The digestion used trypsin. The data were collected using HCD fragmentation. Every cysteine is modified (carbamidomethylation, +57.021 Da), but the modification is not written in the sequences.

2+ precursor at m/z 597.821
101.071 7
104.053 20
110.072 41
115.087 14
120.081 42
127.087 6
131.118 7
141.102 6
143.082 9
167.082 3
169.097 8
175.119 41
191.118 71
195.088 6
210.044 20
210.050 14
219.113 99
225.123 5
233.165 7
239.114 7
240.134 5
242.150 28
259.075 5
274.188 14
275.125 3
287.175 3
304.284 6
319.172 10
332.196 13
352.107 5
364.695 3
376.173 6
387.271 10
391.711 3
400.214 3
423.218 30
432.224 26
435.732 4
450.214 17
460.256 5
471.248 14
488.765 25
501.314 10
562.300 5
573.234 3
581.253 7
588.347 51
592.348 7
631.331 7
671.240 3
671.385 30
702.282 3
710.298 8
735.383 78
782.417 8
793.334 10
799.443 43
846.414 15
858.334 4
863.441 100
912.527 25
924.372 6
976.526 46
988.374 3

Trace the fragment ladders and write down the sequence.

Precursor neutral mass is 1193.627 Da (m/z 597.821, charge state 2+).

Stepping through the y ions from the C-terminus, beginning from water plus a proton (19.018):
y1 175.119: +156.101 = R
y2 274.188: +99.069 = V
y3 387.271: +113.083 = L/I
y4 501.314: +114.043 = N
y5 588.347: +87.033 = S
y6 735.383: +147.036 = M(+15.99)
y7 863.441: +128.058 = Q
y8 976.526: +113.085 = L/I
What is left from the last y ion to MH+: 218.11 = a gap, perhaps A + F

b fragments, read from the N-terminus, starting with one proton (1.007):
b2 219.113: +218.106 = a gap, perhaps A + F
b3 332.196: +113.083 = L/I
b4 460.256: +128.060 = Q

Sequence with mass gaps: [gap 218.106]LQM[Oxidation]SNLVR. Leu and Ile weigh the same, so both are written L.

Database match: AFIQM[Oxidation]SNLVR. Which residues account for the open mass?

218.106 Da is AF, whose residues add up to 218.106.
The peptide's calculated mass is 1193.623 Da.

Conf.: 99%
Fragment matches:
* 863.441 = y7+
* 219.113 = b2+
* 735.383 = y6+
* 191.118 = a2+
* 588.347 = y5+
* 976.526 = y8+
* 799.443 = y7-CH4SO+
* 120.081 = imm F
* 175.119 = y1+
* 671.385 = y6-CH4SO+
* 423.218 = y7-H2O++
* 242.150 = IQ internal
* 432.224 = y7++
* 912.527 = y8-CH4SO+
* 488.765 = y8++
* 104.053 = imm M
* 846.414 = y7-NH3+
* 274.188 = y2+
* 332.196 = b3+
* 387.271 = y3+
* 501.314 = y4+
* 101.071 = imm Q
* 460.256 = b4+
* 562.300 = y9++